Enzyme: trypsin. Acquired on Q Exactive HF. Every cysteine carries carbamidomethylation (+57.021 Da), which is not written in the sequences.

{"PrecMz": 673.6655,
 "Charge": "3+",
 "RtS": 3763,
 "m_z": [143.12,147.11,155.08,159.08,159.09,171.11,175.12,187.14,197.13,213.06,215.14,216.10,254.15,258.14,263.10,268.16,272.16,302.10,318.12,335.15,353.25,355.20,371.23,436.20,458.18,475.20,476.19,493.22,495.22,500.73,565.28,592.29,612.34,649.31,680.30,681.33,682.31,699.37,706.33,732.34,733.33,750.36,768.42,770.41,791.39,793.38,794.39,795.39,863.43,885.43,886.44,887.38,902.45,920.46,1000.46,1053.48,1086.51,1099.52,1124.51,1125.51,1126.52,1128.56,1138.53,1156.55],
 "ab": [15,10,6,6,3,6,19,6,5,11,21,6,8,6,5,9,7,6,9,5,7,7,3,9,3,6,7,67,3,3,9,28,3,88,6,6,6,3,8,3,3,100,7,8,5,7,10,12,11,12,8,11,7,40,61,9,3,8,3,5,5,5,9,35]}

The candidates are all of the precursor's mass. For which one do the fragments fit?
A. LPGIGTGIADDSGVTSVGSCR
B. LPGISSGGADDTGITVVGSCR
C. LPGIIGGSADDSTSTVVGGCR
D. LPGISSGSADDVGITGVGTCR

LPGISSGSADDVGITGVGTCR (D).

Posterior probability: 0.99
Ions assigned: 175.12 y1, 335.15 y2, 436.20 y3, 493.22 y4, 592.29 y5, 649.31 y6, 750.36 y7, 863.43 y8, 920.46 y9, 268.16 b3, 612.34 b7, 699.37 b8, 770.41 b9, 885.43 b10, 1000.46 b11, 1099.52 b12, 1156.55 b13, 318.12 y2-NH3, 475.20 y4-H2O, 476.19 y4-NH3, 732.34 y7-H2O, 733.33 y7-NH3, 902.45 y9-H2O, 1138.53 b13-H2O, 1128.56 a13, 143.12 internal GI-CO, 155.08 internal PG, 159.08 internal SA, 171.11 internal GI, 187.14 internal IT-CO, 197.13 internal IT-H2O, 215.14 internal IT, 216.10 internal GSA, 254.15 internal GIT-H2O, 258.14 internal GIS, 272.16 internal GIT, 302.10 internal ADD, 355.20 internal PGIS, 371.23 internal VGIT